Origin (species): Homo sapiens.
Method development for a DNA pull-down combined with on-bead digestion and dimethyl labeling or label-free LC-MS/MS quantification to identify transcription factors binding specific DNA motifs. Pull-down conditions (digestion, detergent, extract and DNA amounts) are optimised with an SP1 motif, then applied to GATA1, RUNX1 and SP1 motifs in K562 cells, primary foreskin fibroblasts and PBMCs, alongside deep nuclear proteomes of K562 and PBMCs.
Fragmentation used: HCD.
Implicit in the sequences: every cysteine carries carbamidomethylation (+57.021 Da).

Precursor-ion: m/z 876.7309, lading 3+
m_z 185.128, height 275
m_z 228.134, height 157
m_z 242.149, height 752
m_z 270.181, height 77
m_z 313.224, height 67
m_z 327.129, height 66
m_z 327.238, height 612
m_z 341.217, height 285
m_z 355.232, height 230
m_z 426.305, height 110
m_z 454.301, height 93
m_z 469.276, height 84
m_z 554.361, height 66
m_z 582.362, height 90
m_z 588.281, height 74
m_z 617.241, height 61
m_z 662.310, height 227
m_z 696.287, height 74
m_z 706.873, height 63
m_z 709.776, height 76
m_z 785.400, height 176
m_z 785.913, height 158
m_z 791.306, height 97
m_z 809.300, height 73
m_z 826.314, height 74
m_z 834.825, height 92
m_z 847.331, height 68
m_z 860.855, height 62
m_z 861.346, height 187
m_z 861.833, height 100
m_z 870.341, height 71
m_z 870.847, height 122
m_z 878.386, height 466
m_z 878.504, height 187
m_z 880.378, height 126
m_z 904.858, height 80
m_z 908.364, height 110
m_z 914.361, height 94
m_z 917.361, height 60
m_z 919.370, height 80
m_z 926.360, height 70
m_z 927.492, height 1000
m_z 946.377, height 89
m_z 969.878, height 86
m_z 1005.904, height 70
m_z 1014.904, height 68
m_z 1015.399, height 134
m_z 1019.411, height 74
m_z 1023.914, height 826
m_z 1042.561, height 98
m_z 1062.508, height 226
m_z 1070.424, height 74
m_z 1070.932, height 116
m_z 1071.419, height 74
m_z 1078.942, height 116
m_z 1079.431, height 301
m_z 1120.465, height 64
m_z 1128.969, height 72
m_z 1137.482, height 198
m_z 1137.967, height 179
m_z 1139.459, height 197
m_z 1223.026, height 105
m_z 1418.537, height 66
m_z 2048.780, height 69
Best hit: LAGIVQPNDGQCHVGSDNHYSASTT
Reliability: 90%
Modifications: only the fixed ones; Elemental formula: C108H166N34O41S; Calculated mass: 2627.1670 Da; Precursor error: +1.5 ppm; Explained intensity: 45%; Bonds covered: 8 of 24; Taxon: Homo sapiens; Precursor neutral mass: 2627.171 Da; Residues the ladder does not order: L1-A2, P7-D9, G10-V14, G15-D17, N18-T25
Matched peaks:
* 185.13 = b(2)
* 242.15 = b(3)
* 270.18 = GIV internal
* 327.13 = PND internal
* 327.24 = a(4)
* 341.22 = IVQ internal
* 355.23 = b(4)
* 426.31 = a(5)
* 454.30 = b(5)
* 582.36 = b(6)
* 860.86 = y(16)++
* 880.38 = y(8)
* 1014.90 = y(19)-H2O++
* 1015.40 = y(19)-NH3++
* 1023.91 = y(19)++
* 1078.94 = y(20)-H2O++
* 1079.43 = y(20)-NH3++
* 1128.97 = y(21)-NH3++
* 1137.48 = y(21)++
* 1139.46 = y(11)